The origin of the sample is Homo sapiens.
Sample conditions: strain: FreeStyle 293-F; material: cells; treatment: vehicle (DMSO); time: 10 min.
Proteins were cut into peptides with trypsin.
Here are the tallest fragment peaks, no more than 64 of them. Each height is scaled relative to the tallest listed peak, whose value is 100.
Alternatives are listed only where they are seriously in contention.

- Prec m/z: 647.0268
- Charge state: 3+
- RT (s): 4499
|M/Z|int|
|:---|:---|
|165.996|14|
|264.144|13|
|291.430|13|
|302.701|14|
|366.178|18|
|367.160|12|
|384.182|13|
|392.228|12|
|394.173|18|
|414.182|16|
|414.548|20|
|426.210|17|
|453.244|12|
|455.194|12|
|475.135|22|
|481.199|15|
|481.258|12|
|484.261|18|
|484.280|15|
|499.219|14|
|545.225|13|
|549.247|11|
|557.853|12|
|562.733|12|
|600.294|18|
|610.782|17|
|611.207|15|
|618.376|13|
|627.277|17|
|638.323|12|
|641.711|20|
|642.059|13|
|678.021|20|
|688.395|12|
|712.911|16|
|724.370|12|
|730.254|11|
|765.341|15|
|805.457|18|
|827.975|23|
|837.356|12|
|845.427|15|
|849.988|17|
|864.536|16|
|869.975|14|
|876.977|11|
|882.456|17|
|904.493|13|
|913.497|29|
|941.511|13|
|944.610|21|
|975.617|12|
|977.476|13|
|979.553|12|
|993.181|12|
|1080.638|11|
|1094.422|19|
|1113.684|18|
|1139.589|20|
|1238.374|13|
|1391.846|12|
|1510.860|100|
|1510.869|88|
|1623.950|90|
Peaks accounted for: {"y9": 975.617, "y14": 1623.950, "y15^2": 869.975, "y16^2": 913.497, "y16-H2O^2": 904.493}
Putative IDs:
1. LSDPDWIHLVLVGIFSK: 90%
Monoisotopic mass: 1938.0615 Da
Precursor error: -1.5 ppm
Cleavages seen: 4 of 16
Neutral mass: 1938.059 Da